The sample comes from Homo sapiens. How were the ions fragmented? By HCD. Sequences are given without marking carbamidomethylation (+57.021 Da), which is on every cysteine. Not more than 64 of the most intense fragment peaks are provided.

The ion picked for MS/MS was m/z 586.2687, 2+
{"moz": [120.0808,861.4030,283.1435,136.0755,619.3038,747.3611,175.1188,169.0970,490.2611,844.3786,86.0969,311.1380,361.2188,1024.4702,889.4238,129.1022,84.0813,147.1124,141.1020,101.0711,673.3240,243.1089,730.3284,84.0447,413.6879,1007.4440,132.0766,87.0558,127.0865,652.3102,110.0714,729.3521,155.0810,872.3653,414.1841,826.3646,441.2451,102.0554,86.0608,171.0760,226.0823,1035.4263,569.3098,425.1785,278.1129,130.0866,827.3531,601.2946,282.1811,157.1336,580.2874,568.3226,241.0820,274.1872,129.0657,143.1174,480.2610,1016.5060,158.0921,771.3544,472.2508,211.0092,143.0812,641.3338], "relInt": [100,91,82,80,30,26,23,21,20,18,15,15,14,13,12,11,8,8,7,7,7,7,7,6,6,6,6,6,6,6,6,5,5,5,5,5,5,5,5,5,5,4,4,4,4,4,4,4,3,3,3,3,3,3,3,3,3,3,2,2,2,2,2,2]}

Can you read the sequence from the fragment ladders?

The precursor ion at m/z 586.2687 carries charge 2+, so its neutral mass is 1170.523 Da.

The y ions, taken from the C-terminus, build up from water plus a proton (19.018):
y1 175.1188: +156.1010 = R
y2 274.1872: +99.0684 = V
y3 361.2188: +87.0316 = S
y4 490.2611: +129.0423 = E
y5 619.3038: +129.0427 = E
y6 747.3611: +128.0573 = Q
y7 861.4030: +114.0419 = N
y8 1024.4702: +163.0672 = Y
Spacing between the final y ion and MH+: 147.06 = F

Series: b; read from: N-terminus; start: a proton (1.007):
b2 311.1380: +310.1307 = maybe F + Y; order not shown
b3 425.1785: +114.0405 = N

For the matched peptide, FYNQEESVR, the calculated mass is 1170.531 Da.

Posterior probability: 99%
Labelled peaks: imm. E-H2O (84.0447), imm. N (87.0558), imm. Q (101.0711), imm. E (102.0554), imm. F (120.0808), imm. Y (136.0755), y1-NH3 (158.0921), y1 (175.1188), internal-NQ (243.1089), y2 (274.1872), internal-YN (278.1129), a2 (283.1435), b2 (311.1380), y3 (361.2188), b3 (425.1785), y4-H2O (472.2508), y4 (490.2611), y5-H2O (601.2946), y5 (619.3038), y6-H2O (729.3521), y6-NH3 (730.3284), y6 (747.3611), y7-NH3 (844.3786), y7 (861.4030), y8-NH3 (1007.4440), y8 (1024.4702)